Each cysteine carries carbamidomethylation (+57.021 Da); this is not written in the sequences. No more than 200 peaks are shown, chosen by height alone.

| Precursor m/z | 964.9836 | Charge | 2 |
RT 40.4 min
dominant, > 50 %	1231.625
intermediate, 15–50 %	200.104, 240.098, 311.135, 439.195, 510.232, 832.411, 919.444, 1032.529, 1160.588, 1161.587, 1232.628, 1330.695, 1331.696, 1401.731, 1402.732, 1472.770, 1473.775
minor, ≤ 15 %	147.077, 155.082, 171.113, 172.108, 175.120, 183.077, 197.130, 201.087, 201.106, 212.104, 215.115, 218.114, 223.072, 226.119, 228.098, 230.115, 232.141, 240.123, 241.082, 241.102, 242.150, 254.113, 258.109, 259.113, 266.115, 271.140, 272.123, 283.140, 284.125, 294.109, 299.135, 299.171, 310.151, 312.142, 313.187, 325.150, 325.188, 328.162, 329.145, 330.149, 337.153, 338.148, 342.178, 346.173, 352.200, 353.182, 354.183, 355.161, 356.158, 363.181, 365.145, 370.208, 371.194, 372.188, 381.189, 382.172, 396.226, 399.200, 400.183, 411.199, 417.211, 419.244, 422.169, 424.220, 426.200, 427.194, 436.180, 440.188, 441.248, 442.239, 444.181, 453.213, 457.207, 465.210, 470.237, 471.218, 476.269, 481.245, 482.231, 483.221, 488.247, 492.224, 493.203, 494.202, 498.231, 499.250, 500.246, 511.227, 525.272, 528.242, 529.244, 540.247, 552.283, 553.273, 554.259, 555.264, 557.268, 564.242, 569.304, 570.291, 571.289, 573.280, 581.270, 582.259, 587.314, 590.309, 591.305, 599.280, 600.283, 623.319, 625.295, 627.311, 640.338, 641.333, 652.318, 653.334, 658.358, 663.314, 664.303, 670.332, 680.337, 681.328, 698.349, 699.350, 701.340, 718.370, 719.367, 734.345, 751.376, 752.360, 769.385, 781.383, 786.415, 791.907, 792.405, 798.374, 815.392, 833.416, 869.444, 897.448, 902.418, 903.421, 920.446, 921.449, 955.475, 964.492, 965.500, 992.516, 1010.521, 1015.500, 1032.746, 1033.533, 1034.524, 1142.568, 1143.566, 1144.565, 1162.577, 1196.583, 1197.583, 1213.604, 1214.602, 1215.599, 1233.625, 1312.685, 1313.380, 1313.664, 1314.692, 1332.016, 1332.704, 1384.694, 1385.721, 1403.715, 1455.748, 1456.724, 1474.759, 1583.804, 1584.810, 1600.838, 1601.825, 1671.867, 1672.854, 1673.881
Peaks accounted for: 171.113 = internal-AV, 172.108 = internal-QA-28, 175.120 = y1, 200.104 = internal-QA, 201.106 = internal-QA isotope, 215.115 = y2-17, 230.115 = a2, 232.141 = y2, 240.098 = b2-18, 241.082 = b2-17, 241.102 = b2-18 isotope, 242.150 = internal-QL, 258.109 = b2, 259.113 = b2 isotope, 271.140 = internal-AQA, 299.171 = internal-VAQ, 311.135 = b3-18, 312.142 = b3-18 isotope, 313.187 = internal-AQL, 328.162 = internal-QAQ, 329.145 = b3, 330.149 = b3 isotope, 342.178 = internal-AQAA, 363.181 = y3, 370.208 = internal-QAAV, 399.200 = internal-QAQA, 439.195 = b4-18, 457.207 = b4, 470.237 = internal-NQNL, 476.269 = y4, 500.246 = a5, 510.232 = b5-18, 528.242 = b5, 529.244 = b5 isotope, 571.289 = a6, 573.280 = y5-17, 581.270 = b6-18, 582.259 = b6-17, 590.309 = y5, 599.280 = b6, 600.283 = b6 isotope, 680.337 = b7-18, 681.328 = b7-17, 698.349 = b7, 699.350 = b7 isotope, 701.340 = y6-17, 718.370 = y6, 719.367 = y6 isotope, 751.376 = b8-18, 752.360 = b8-17, 769.385 = b8, 791.907 = y15-18(2+), 792.405 = y15-18(2+) isotope, 815.392 = y7-17, 832.411 = y7, 833.416 = y7 isotope, 869.444 = a9, 897.448 = b9, 902.418 = y8-17, 903.421 = y8-17 isotope, 919.444 = y8, 920.446 = y8 isotope, 921.449 = y8 2nd isotope, 992.516 = b10-18, 1010.521 = b10, 1015.500 = y9-17, 1032.529 = y9, 1033.533 = y9 isotope, 1142.568 = y10-18, 1143.566 = y10-17, 1144.565 = y10-17 isotope, 1160.588 = y10, 1161.587 = y10 isotope, 1213.604 = y11-18, 1214.602 = y11-17, 1215.599 = y11-17 isotope, 1231.625 = y11, 1232.628 = y11 isotope, 1233.625 = y11 2nd isotope, 1312.685 = y12-18, 1313.664 = y12-17, 1330.695 = y12, 1331.696 = y12 isotope, 1332.704 = y12 2nd isotope, 1384.694 = y13-17, 1401.731 = y13, 1402.732 = y13 isotope, 1455.748 = y14-17, 1472.770 = y14, 1473.775 = y14 isotope, 1583.804 = y15-17, 1584.810 = y15-17 isotope, 1600.838 = y15, 1671.867 = y16
Leading candidate: EQAQAAVAQLSNQNLMGR
Match confidence: almost certain, 99%
Mods: none | Theoretical neutral mass: 1927.9534 Da | Bonds covered: 16 of 17 | From protein: RRM domain-containing protein (FUG_LOCUS350155, A0A4E9DLV3) | Protein positions: 13-30 | Organism: Gibberella zeae | Measured neutral mass: 1927.953 Da | Order taken from the database: E1-Q2

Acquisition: Source organism: Fusarium graminearum. Sample details: extract: stress granule-enriched fraction. The digesting enzyme was trypsin. Spectra were acquired on Q Exactive.